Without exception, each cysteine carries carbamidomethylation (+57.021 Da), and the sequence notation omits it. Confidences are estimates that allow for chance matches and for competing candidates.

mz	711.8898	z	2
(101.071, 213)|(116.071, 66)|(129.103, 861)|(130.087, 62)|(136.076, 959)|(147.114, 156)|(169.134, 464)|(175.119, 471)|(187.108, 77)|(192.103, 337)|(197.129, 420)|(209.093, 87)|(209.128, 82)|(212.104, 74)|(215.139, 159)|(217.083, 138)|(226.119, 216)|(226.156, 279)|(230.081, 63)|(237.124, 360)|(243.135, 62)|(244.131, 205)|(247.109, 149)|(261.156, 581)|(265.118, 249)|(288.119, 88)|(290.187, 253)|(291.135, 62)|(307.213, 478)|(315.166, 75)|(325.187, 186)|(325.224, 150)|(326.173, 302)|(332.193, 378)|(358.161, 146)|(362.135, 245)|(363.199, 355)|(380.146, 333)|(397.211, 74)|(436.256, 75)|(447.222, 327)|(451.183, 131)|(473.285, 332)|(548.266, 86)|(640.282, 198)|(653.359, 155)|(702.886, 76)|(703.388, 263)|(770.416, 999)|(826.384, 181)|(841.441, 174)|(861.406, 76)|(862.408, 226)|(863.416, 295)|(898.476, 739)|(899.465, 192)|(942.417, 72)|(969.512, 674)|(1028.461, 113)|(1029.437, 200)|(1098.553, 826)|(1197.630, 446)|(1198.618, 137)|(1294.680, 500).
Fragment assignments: {"y1 +R": 175.119, "y4 +ANL": 473.285, "y7 +PAE": 770.416, "y8 +A": 841.441, "y9 +G": 898.476, "y10 +A": 969.512, "y11 +E": 1098.553, "y12 +V": 1197.630, "y13 +P": 1294.680, "b2 +KP": 226.156, "b3 +V": 325.224, "b7": 653.359, "b2-NH3": 209.128, "b3-H2O": 307.213, "b4-H2O": 436.256, "prec-H2O 2+": 702.886, "int GAP": 226.119, "int PVE": 326.173, "int PVEA": 397.211}
Plausible peptides:
1. KPVEAGAPAEANLR	firm, 99%
Modifications: none
Calculated monoisotopic mass: 1421.7627 Da
Precursor mass error: +1.7 ppm
Explained intensity: 40%
From protein: Actin-related protein 4 (arp-4, Q7SHR0)
Location: 257-270
Observed mass: 1421.765 Da
Order taken from the database: P8-E10, A11-L13

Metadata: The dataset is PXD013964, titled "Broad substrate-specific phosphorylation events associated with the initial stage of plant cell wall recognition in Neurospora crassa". The biological source of the sample is Neurospora crassa. The sample: strain: FGSC 2489; genotype: wild type; medium: Vogel's salts, pre-grown on 2% sucrose; treatment: D-xylose; dose: 2 mM; time: 2 minute. The digest was prepared with trypsin. The instrument was Q Exactive.